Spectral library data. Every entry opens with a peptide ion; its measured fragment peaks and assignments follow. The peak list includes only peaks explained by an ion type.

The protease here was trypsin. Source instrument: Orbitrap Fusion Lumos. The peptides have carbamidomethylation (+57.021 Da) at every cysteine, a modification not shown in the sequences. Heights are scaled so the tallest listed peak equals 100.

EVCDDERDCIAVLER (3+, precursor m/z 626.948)
102.05  1 "a1",
133.04  14 "imm(C(cam))",
175.12  10 "y1",
201.12  23 "a2",
211.11  4 "b2-18",
229.12  2 "b2",
243.13  1 "LE internal",
276.06  3 "CD internal",
287.13  2 "y2-17",
304.16  3 "y2",
371.14  5 "b3-18",
391.09  2 "CDD internal",
400.22  3 "y3-17",
417.25  10 "y3",
516.31  14 "y4",
587.35  30 "y5",
700.44  4 "y6",
816.86  3 "y13-18^2+",
860.46  4 "y7",
886.33  1 "b7-18",
1001.36  4 "b8-18",
1131.59  9 "y9",
1161.39  9 "b9-18",
1242.62  5 "y10-18",
1260.63  39 "y10",
1274.47  1 "b10-18",
1375.66  26 "y11",
1472.67  3 "y12-18",
1490.69  42 "y12",
1632.69  1 "y13-18",
1633.69  8 "y13-17",
1650.72  100 "y13",
1749.79  3 "y14"
Probability: 0.99